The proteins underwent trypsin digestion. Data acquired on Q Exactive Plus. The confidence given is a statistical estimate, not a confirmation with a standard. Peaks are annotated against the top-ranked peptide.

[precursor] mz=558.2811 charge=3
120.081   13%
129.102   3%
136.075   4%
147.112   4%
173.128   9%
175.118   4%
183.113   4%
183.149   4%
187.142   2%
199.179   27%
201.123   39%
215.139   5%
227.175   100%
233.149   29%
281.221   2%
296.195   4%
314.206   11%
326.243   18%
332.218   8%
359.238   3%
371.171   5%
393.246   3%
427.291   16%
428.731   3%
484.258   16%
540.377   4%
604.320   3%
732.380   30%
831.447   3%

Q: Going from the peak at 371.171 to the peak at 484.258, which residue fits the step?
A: Delta = 113.087; match: leucine or isoleucine (L/I) (residue mass 113.084).

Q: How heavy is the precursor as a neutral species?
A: It is 1671.821 Da, since (m/z − 1.00728) × 3 gives that value.

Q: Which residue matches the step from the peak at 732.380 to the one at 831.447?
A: A gap of 99.067 fits valine (V), residue mass 99.068.

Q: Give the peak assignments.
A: y1 +R at 175.118, y3 +AL at 359.238, y5 +NM at 604.320, y7 +GA at 732.380, y8 +V at 831.447, b3 +PIC[+57.0215] at 371.171, b4 +L at 484.258, a2 at 183.149

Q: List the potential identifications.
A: PIC[+57.0215]LPC[+57.0215]TVGANMALR (confidence 99%)